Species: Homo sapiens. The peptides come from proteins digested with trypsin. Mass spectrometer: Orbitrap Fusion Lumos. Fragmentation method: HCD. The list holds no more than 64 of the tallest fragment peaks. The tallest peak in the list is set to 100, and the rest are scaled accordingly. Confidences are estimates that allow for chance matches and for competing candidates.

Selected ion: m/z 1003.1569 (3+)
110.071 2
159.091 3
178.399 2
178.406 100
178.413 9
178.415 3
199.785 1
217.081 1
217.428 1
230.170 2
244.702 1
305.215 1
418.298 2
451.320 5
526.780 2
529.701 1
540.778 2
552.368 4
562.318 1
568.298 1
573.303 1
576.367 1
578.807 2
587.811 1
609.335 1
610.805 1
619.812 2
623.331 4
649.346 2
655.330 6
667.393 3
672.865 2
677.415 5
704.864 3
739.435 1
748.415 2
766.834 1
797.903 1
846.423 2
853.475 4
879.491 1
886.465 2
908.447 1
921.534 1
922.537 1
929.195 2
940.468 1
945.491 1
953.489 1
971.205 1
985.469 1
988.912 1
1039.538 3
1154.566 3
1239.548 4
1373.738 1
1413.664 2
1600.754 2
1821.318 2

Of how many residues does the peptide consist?
21 amino acid residues.

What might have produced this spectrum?
1. [+304.2071]-LGTYM[+15.9949]GHTGAVWC[+57.0215]VDADWDTK[+304.2071] - 0.99

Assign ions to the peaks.
y1 451.32, y2 552.37, y3 667.39, y4 853.48, y6 1039.54, y7 1154.57, y9 1413.66, b1 418.30, b3 576.37, b4 739.44, b5 886.47, b7 2+ 540.78, b9 2+ 619.81, b10 2+ 655.33, b11 2+ 704.86, b12 2+ 797.90, b6-CH4SO 879.49, b9-H2O 2+ 610.81, imm(H) 110.07, imm(W) 159.09, whole tag 305.22

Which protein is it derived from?
Eukaryotic translation initiation factor 3 subunit I (EIF3I, Q13347), residues 45 to 65.

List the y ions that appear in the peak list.
y1, y2, y3, y4, y6, y7 and y9.

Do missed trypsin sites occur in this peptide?
It has none.